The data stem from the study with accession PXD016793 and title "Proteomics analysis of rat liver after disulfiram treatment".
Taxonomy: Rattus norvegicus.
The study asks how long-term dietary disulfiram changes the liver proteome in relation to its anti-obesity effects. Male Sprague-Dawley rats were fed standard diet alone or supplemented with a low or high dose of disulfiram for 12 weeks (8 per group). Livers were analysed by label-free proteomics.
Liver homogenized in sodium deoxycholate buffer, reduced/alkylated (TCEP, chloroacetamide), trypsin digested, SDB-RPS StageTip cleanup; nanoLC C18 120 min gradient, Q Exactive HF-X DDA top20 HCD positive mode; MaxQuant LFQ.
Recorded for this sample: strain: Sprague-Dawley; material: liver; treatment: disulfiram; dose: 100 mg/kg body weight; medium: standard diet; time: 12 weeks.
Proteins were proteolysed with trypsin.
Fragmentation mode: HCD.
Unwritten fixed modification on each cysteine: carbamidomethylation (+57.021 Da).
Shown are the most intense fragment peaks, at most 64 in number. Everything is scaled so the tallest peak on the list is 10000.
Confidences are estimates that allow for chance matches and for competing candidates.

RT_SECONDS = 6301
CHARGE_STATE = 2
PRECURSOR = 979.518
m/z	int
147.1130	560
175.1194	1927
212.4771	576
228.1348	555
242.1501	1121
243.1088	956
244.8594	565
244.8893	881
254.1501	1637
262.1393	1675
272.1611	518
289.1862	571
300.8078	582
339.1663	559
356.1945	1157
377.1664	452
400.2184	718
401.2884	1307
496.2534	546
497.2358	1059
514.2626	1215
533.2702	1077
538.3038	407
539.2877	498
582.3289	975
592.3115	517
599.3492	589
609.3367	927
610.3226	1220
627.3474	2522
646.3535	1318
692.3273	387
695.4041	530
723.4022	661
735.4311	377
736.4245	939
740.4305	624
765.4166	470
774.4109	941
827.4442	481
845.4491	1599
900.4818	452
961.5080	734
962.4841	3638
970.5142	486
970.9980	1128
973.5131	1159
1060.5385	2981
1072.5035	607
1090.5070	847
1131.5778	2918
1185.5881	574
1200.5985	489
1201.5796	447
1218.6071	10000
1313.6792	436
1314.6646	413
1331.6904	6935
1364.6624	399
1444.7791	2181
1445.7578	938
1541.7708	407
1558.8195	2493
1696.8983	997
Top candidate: ASLQNLLSASQAQLRDDK (prob. 99%)
Mods: none | Monoisotopic mass: 1957.0229 Da | Share of listed intensity explained: 74% | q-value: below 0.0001 | Protein: Fumarylacetoacetase (Fah, P25093) | Measured neutral mass: 1957.021 Da | Order not fixed by the main ion series: A1-S2
Identified fragments:
- 147.1130: y(1)
- 262.1393: y(2)
- 377.1664: y(3)
- 533.2702: y(4)
- 646.3535: y(5)
- 774.4109: y(6)
- 845.4491: y(7)
- 973.5131: y(8)
- 1060.5385: y(9)
- 1131.5778: y(10)
- 1218.6071: y(11)
- 1331.6904: y(12)
- 1444.7791: y(13)
- 1558.8195: y(14)
- 900.4818: y(16)^2
- 272.1611: b(3)
- 400.2184: b(4)
- 514.2626: b(5)
- 627.3474: b(6)
- 740.4305: b(7)
- 1696.8983: b(16)
- 827.4442: y(7)-18
- 1200.5985: y(11)-18
- 1201.5796: y(11)-17
- 1313.6792: y(12)-18
- 1314.6646: y(12)-17
- 254.1501: b(3)-18
- 496.2534: b(5)-18
- 497.2358: b(5)-17
- 609.3367: b(6)-18
- 610.3226: b(6)-17
- 723.4022: b(7)-17
- 599.3492: a(6)
- 970.5142: parent-18^2
- 970.9980: parent-17^2
- 228.1348: NL internal
- 242.1501: LQ internal
- 243.1088: QN internal
- 356.1945: LQN internal